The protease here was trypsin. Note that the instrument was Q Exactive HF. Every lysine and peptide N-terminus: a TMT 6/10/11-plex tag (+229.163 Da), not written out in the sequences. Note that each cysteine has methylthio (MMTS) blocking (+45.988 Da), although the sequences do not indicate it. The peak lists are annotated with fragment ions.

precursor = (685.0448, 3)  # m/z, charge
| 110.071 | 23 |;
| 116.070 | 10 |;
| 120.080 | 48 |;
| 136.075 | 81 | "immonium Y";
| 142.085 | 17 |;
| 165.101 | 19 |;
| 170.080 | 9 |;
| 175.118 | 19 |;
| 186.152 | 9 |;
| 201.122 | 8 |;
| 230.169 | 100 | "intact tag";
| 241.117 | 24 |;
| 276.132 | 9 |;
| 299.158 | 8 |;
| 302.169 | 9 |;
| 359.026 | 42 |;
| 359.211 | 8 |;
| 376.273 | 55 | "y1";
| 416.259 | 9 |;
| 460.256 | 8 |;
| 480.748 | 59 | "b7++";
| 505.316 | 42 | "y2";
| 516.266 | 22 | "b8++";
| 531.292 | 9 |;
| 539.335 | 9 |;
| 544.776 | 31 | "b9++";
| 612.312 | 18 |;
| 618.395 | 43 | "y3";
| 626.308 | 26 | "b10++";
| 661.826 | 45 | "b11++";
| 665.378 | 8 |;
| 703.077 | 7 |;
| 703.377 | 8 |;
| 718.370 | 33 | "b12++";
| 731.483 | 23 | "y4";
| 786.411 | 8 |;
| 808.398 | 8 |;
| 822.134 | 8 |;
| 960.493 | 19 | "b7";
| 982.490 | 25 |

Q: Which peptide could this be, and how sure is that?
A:
- RESATADAGYAILEK (confidence 99%)

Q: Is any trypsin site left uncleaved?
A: 1 altogether: after R1.

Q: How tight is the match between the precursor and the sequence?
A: The expected m/z is 685.0492, making the error -6.4 ppm.

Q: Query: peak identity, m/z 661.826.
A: m/z 661.826 corresponds to b11++, i.e. the first 11 residues (RESATADAGYA), charge 2+.

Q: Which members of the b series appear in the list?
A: b7, b8, b9, b10, b11 and b12.